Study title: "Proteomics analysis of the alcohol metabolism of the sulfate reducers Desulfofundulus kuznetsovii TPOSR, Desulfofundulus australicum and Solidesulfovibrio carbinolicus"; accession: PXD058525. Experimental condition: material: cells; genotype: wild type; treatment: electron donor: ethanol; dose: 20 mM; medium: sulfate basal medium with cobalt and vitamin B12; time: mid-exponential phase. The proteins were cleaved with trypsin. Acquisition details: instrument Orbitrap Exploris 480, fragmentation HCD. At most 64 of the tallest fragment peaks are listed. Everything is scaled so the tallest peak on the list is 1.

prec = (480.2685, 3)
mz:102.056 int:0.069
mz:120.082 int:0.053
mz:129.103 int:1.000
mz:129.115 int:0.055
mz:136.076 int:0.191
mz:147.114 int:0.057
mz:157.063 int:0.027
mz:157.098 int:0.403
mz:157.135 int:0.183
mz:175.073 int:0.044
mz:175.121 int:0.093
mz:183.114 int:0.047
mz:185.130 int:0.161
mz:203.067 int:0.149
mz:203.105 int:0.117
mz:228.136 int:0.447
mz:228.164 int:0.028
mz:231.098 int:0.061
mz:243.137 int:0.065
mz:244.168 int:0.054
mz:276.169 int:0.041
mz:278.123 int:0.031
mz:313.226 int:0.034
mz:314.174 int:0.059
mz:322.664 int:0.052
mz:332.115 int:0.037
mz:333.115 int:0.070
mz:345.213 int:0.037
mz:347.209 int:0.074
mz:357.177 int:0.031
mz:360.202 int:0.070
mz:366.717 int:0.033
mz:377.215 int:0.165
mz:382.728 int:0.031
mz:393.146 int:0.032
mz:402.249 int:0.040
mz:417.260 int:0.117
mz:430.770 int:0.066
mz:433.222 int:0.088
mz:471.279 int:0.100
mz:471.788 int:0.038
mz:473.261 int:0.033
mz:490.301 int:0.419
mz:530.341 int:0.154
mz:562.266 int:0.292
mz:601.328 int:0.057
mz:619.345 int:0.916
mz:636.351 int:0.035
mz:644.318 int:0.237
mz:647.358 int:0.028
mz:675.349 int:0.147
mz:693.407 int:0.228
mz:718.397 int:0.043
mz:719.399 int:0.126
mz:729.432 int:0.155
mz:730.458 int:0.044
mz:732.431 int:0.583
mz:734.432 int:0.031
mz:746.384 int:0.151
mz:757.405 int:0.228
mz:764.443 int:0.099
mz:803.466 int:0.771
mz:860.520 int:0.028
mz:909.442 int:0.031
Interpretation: RFEELAYLNRK [99%]
Precursor mass error: +7.5 ppm | Intensity explained: 31% | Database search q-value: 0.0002 | Protein: DNA gyrase subunit B (gyrB, A0A4V0YQB4) | Protein positions: 193-203 | Precursor neutral mass: 1437.784 Da | Order not fixed by the main ion series: R1-E3, N9-R10
Matched peaks:
ion	m/z
y1-H2O+	129.10
b4+	562.27
y5+	693.41
imm Y	136.08
y4+	530.34
b6+	746.38
b5+	675.35
y3+	417.26
y6+	764.44
b3+	433.22
y5++	347.21
imm E	102.06
y1+	147.11
a1+	129.12
imm F	120.08
a6+	718.40
y6++	382.73
b7+	909.44
a5+	647.36
Probable co-eluting peptide: GVALEITTR, charge 2, m/z 480.28; its peaks: b2+ 157.10, y1+ 175.12, b3+ 228.14, y2+ 276.17, y3+ 377.22, y4+ 490.30, y5+ 619.35, y6+ 732.43, y7+ 803.47